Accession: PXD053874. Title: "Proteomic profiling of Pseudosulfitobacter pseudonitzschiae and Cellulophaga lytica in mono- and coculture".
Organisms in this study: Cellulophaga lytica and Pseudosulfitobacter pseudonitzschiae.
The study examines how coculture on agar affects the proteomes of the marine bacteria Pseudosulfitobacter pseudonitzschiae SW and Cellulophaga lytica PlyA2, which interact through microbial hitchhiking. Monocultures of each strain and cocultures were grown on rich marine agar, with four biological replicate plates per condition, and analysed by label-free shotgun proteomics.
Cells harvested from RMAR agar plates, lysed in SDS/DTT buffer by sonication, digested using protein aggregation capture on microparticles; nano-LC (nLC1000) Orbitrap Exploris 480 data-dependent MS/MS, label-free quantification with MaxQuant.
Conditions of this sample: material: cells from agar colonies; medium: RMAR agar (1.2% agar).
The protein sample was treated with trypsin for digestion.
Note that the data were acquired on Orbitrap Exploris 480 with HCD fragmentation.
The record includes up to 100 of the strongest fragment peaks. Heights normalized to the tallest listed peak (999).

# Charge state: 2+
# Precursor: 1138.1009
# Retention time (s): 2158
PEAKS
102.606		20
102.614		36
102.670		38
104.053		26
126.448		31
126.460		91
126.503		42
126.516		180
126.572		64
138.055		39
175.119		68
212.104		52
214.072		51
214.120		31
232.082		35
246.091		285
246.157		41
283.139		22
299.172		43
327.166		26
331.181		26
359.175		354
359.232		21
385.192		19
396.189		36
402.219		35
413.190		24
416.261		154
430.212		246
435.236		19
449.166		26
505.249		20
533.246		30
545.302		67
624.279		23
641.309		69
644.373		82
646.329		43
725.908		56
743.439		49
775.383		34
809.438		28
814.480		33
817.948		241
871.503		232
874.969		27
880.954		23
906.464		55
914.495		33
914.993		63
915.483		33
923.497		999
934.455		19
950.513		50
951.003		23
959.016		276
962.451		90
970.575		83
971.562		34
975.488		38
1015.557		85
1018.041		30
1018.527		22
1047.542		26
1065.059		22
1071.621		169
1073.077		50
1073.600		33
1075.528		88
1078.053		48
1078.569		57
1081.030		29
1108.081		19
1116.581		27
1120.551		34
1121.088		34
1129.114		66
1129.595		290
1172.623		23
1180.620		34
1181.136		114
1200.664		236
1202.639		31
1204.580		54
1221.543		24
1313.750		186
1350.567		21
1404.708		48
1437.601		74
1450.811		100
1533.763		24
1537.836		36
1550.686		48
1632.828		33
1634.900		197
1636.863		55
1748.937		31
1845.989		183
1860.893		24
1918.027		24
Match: MNIAPNPSHLETVGAVVEGIAR 99%
Share of listed intensity explained: 74%
Backbone bonds with an ion: 19 of 21
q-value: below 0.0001
Protein's organism: Cellulophaga lytica
Assigned peaks:
923.497	y18++
359.175	b3
1129.595	prec-NH3++
246.091	b2
959.016	y19++
430.212	b4
817.948	y16++
1200.664	y12
871.503	y9
1634.900	y16
1313.750	y13
1845.989	y18
1071.621	y11
416.261	y4
1450.811	y14
962.451	b9
1075.528	b10
1015.557	y20++
970.575	y10
644.373	y6
641.309	b6
175.119	y1
545.302	y5
914.993	y18-NH3++
725.908	y14++
1204.580	b11
212.104	internal PN
950.513	y19-NH3++
743.439	y7
1404.708	b13
646.329	internal PNPSHL
299.172	internal NIA
246.157	y2
396.189	internal PNPS
1537.836	y15
402.219	a4
914.495	y18-H2O++
814.480	y8
1748.937	y17
533.246	internal PNPSH
809.438	y16-NH3++
874.969	y17++
1047.542	a10
104.053	Imm-M
331.181	a3
413.190	b4-NH3
624.279	b6-NH3
283.139	internal APN
934.455	a9
435.236	internal PSHL